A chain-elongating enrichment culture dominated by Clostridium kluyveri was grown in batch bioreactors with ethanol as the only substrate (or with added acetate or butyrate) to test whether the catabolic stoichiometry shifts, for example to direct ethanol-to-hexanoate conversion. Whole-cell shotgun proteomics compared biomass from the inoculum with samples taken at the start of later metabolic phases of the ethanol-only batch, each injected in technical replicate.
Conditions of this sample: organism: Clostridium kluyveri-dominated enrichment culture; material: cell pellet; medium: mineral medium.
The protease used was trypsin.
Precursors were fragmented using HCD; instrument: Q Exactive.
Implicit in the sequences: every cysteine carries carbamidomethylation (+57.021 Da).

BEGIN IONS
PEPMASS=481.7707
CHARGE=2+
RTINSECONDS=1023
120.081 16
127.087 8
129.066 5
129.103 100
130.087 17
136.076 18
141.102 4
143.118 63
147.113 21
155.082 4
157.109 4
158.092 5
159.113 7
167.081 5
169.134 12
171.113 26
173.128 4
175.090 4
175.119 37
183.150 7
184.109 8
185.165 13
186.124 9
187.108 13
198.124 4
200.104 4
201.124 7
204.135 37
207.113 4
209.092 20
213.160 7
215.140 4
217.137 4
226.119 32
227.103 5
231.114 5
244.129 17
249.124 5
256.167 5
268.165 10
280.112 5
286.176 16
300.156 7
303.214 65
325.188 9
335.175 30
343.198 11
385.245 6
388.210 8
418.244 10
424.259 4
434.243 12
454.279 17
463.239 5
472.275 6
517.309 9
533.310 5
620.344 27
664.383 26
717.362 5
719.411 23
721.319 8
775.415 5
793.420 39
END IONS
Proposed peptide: DKVSVVMGK (confidence 0.99)
Modified residues: none | Calculated mass: 961.5267 Da | Intensity explained: 43% | Cleavages seen: 8 of 8 | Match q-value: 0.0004 | Neutral mass: 961.527 Da | Residues whose order the peaks leave open: none
Explained peaks: 129.103 = y(1)-H2O; 130.087 = y(1)-NH3; 147.113 = y(1); 186.124 = y(2)-H2O; 187.108 = y(2)-NH3; 204.135 = y(2); 226.119 = b(2)-H2O; 227.103 = b(2)-NH3; 244.129 = b(2); 268.165 = internal VSV-H2O; 286.176 = internal VSV; 325.188 = b(3)-H2O; 335.175 = y(3); 343.198 = b(3); 385.245 = internal VSVV; 424.259 = y(8) 2+; 434.243 = y(4); 533.310 = y(5); 620.344 = y(6); 719.411 = y(7)